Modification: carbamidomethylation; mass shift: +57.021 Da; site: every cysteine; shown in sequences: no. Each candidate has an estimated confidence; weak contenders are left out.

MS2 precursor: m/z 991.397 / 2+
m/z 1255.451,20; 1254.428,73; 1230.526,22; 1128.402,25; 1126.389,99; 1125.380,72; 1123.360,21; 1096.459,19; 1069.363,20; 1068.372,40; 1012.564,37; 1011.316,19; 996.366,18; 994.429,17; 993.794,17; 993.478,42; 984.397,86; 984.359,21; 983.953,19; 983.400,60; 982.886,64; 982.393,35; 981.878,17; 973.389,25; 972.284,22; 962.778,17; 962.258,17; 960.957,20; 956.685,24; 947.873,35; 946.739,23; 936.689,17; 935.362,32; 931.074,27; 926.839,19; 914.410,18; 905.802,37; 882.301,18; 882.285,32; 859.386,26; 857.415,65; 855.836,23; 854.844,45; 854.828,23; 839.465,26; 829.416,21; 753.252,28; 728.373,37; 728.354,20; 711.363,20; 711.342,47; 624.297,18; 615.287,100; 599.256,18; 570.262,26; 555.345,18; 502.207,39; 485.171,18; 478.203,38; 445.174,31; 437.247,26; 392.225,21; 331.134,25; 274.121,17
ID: ICGNGLLEGGEECDCGNK
Estimated probability: 99%
Explained intensity: 42%
Backbone bonds with an ion: 9 of 17
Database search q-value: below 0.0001
Precursor neutral mass: 1980.779 Da
Peaks accounted for:
m/z 1255.451,20 n/a; 1254.428,73 y11; 1230.526,22 n/a; 1128.402,25 n/a; 1126.389,99 y10 iso1; 1125.380,72 y10; 1123.360,21 n/a; 1096.459,19 n/a; 1069.363,20 n/a; 1068.372,40 y9; 1012.564,37 n/a; 1011.316,19 n/a; 996.366,18 n/a; 994.429,17 n/a; 993.794,17 n/a; 993.478,42 n/a; 984.397,86 n/a; 984.359,21 n/a; 983.953,19 n/a; 983.400,60 n/a; 982.886,64 prec-NH3++; 982.393,35 prec-H2O++; 981.878,17 n/a; 973.389,25 n/a; 972.284,22 n/a; 962.778,17 n/a; 962.258,17 n/a; 960.957,20 n/a; 956.685,24 n/a; 947.873,35 n/a; 946.739,23 n/a; 936.689,17 n/a; 935.362,32 n/a; 931.074,27 n/a; 926.839,19 n/a; 914.410,18 n/a; 905.802,37 n/a; 882.301,18 y7; 882.285,32 n/a; 859.386,26 n/a; 857.415,65 b8; 855.836,23 n/a; 854.844,45 y16++; 854.828,23 n/a; 839.465,26 n/a; 829.416,21 a8; 753.252,28 y6; 728.373,37 b7; 728.354,20 n/a; 711.363,20 n/a; 711.342,47 b7-NH3; 624.297,18 n/a; 615.287,100 b6; 599.256,18 n/a; 570.262,26 n/a; 555.345,18 n/a; 502.207,39 b5; 485.171,18 b5-NH3; 478.203,38 y4; 445.174,31 n/a; 437.247,26 n/a; 392.225,21 n/a; 331.134,25 n/a; 274.121,17 b2

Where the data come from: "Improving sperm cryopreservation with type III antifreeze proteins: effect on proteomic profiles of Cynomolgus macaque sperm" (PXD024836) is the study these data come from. Enzyme: trypsin. For these measurements the instrument was timsTOF Pro.